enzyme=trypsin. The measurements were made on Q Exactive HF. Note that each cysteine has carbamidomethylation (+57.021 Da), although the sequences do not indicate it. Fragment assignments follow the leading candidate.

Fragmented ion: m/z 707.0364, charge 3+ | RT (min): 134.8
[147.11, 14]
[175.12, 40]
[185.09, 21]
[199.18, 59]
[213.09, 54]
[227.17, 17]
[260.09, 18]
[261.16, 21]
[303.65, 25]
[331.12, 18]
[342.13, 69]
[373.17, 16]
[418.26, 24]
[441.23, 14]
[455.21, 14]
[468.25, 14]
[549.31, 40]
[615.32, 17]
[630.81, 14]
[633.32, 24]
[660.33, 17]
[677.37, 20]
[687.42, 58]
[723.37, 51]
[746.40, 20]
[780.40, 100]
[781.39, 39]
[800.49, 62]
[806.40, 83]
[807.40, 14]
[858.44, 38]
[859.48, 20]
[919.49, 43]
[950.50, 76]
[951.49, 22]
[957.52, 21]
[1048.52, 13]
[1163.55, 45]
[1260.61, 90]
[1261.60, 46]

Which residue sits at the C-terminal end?
It is lysine (K).

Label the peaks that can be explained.
147.11: y(1) +K
418.26: y(4) +TGI
549.31: y(5) +M
677.37: y(6) +Q
806.40: y(7) +E
919.49: y(8) +I
1048.52: y(9) +E
1163.55: y(10) +D
1260.61: y(11) +P
630.81: y(11)++
227.17: b(2) +LL
746.40: b(7)
859.48: b(8) +L
660.33: y(6)-NH3
468.25: b(5)-H2O
199.18: a(2)
260.09: int SGD
342.13: int PDE
373.17: int LSGD
455.21: int LPDE

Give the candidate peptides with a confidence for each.
1. LLSGDLFLPDEIEQMTGIK - 0.98